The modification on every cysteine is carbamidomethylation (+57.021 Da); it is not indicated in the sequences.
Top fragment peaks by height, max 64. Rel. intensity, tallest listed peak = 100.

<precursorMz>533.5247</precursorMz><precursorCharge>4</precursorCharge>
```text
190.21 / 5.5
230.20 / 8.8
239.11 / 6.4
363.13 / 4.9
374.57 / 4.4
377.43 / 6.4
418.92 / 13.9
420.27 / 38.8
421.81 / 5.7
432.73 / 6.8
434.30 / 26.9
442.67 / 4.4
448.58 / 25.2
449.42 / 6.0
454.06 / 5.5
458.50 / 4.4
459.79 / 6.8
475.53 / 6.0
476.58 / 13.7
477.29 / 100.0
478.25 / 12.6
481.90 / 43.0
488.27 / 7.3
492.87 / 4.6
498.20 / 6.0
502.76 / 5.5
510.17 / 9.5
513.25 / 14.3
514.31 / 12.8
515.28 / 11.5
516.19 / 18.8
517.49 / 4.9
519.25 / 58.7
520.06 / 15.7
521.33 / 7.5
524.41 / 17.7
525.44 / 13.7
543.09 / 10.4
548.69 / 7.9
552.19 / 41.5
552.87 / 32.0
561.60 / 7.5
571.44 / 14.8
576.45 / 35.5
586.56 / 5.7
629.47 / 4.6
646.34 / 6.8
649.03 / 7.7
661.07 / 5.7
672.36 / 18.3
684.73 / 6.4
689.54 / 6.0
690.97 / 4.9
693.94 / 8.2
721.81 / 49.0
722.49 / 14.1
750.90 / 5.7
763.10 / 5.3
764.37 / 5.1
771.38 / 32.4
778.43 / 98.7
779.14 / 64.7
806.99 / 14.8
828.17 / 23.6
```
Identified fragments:
y3 363.13
y4 420.27
a4 434.30
y14^3 476.58
y5 477.29
y5 iso1 478.25
b13^3 481.90
y15^3 519.25
b16^3 571.44
y6 576.45
b12^2 or y7-17 672.36
y7 689.54
b13^2 721.81
b14^2 or y15^2 778.43
b15^2 828.17
Top candidate: DAKM[Oxidation]DKSTVHDVVLVGGSTR
P(correct): 85%
Runners-up: DAKMDKSTVH[Oxidation]DVVLVGGSTR (prob. 5%)
Too few site-determining ions to place the modification firmly.
Modified residues: oxidation on M4
Molecular formula: C88H151N27O32S
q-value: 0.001
Residues the ladder does not order: D1-D5, S7-V13, S18-R20

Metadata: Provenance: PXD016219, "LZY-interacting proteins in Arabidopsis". Species: Arabidopsis thaliana. Sample conditions: material: whole seedlings; time: 2 weeks old; extract: anti-GFP immunoprecipitate. Digestion enzyme: trypsin. Source instrument: LTQ Orbitrap. Low-resolution MS/MS; allow 0.5 m/z on fragment masses.